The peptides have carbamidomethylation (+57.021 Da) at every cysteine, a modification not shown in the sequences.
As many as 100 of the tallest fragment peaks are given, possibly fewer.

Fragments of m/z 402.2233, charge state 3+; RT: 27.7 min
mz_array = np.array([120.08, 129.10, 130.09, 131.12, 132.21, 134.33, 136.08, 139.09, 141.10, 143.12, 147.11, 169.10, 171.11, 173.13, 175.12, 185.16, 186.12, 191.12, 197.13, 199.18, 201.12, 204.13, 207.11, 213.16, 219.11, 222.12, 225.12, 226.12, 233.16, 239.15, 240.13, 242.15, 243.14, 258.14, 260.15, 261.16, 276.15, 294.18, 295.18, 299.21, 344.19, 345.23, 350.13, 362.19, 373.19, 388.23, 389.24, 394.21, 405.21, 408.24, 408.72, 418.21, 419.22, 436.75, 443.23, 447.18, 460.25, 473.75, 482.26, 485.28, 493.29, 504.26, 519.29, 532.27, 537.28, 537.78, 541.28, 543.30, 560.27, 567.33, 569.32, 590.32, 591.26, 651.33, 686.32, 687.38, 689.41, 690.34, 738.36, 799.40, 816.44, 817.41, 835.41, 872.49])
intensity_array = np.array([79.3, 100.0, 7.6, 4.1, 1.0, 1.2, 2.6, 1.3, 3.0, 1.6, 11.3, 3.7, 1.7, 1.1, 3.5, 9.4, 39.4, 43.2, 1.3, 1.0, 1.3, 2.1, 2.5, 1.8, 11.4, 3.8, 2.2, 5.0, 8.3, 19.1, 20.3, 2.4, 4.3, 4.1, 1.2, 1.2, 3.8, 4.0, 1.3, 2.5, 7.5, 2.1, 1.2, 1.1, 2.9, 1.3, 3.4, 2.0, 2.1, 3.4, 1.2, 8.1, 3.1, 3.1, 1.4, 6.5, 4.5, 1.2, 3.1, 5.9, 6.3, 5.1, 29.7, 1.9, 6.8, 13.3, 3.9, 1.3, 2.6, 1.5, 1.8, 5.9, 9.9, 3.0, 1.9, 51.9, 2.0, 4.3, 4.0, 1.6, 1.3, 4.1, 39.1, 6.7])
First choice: IQKPSFDIEK 99%
Modified residues: none
Theoretical neutral mass: 1203.6499 Da
Intensity explained: 45%
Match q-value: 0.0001
Organism: Caenorhabditis elegans
Residues whose order the peaks leave open: I1-Q2
What each peak is:
mz,ion
147.11,y1
276.15,y2
389.24,y3
504.26,y4
651.33,y5
738.36,y6
835.41,y7
418.21,y7(2+)
482.26,y8(2+)
242.15,b2
408.72,b7(2+)
129.10,y1-18
130.09,y1-17
258.14,y2-18
817.41,y7-18
473.75,y8-17(2+)
537.28,y9-18(2+)
537.78,y9-17(2+)
225.12,b2-17
799.40,b7-17
350.13,int(SFD)
447.18,int(PSFD)
560.27,int(PSFDI)
120.08,immonium F

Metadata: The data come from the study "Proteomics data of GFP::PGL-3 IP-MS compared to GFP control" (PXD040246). Source organism: Caenorhabditis elegans. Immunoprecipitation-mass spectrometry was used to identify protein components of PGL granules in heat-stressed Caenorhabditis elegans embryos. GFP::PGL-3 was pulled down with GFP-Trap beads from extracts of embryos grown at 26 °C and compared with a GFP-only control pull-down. Sample details: material: embryos; treatment: heat stress (26 °C); extract: GFP-Trap immunoprecipitation. The protease used was trypsin. Acquisition: HCD on Orbitrap Exploris 480.